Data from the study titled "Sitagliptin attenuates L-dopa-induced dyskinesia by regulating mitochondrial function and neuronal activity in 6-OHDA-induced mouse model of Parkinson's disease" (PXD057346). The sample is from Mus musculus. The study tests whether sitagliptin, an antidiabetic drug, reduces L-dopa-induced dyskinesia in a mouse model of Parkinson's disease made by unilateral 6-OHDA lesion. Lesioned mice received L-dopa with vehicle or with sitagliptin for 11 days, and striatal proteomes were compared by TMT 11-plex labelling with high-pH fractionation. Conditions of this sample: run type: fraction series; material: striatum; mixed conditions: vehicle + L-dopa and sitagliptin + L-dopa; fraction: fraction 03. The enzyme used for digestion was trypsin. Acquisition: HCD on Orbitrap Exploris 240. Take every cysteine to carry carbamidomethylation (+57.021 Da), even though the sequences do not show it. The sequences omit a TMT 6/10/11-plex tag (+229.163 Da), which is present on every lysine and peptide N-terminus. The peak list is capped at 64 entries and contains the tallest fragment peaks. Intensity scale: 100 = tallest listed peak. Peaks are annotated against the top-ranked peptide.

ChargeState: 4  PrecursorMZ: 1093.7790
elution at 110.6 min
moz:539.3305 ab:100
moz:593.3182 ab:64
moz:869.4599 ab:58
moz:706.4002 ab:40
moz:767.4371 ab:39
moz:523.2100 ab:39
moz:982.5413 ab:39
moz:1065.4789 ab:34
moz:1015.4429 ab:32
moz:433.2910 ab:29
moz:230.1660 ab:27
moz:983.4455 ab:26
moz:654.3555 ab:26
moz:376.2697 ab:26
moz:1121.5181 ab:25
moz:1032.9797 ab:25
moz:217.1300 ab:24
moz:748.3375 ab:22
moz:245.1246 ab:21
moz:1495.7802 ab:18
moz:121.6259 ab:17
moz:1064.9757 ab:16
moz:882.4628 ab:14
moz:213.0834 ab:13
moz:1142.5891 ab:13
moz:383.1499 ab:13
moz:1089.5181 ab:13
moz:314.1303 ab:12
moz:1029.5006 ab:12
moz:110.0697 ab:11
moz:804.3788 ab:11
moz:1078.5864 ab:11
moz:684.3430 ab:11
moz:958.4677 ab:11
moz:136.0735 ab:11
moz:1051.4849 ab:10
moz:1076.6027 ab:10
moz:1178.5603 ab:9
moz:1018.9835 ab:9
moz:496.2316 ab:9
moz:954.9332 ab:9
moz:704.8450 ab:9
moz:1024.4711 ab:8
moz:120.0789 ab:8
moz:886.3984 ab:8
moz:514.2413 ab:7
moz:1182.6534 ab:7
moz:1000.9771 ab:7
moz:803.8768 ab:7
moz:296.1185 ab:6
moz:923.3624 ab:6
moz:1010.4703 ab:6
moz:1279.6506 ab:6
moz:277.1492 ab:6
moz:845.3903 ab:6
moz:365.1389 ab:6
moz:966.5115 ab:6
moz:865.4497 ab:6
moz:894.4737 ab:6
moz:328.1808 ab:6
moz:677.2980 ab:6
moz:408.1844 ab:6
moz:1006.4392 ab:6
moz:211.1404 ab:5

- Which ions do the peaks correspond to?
  * 376.2697 = y1 +K
* 433.2910 = y2 +G
* 593.3182 = y3 +C
* 706.4002 = y4 +L
* 869.4599 = y5 +Y
* 982.5413 = y6 +I
* 1182.6534 = y8 +SI
* 1495.7802 = y11 +PDT
* 748.3375 = b4
* 845.3903 = b5 +P
* 958.4677 = b6 +I
* 1029.5006 = b7 +A
* 1142.5891 = b8 +L
* 1279.6506 = b9 +H
* 704.8450 = b10^2 +E
* 886.3984 = b13^2 +M(+15.99)DT
* 1015.4429 = b16^2 +SNG
* 1064.9757 = b17^2 +V
* 1121.5181 = b18^2 +L
* 1000.9771 = y15-NH3^2
* 684.3430 = b4-CH4SO
* 894.4737 = b6-CH4SO
* 1078.5864 = b8-CH4SO
* 1006.4392 = b16-H2O^2
* 1089.5181 = parent-NH3^4
* 211.1404 = internal PI
* 213.0834 = internal DP
* 217.1300 = internal PF-CO
* 245.1246 = internal PF
* 277.1492 = internal IY
* 296.1185 = internal PDT-H2O
* 314.1303 = internal PDT
* 408.1844 = internal PFY
* 514.2413 = internal PDTSI
* 523.2100 = internal PFYD
* 110.0697 = imm H
* 120.0789 = imm F
* 136.0735 = imm Y
* 230.1660 = tag ion
* 1065.4789 = b17^2 iso1

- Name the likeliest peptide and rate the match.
  NM(+15.99)QEPIALHEM(+15.99)DTSNGVLLPFYDPDTSIIYLCGK (0.99)

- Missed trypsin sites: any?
  None.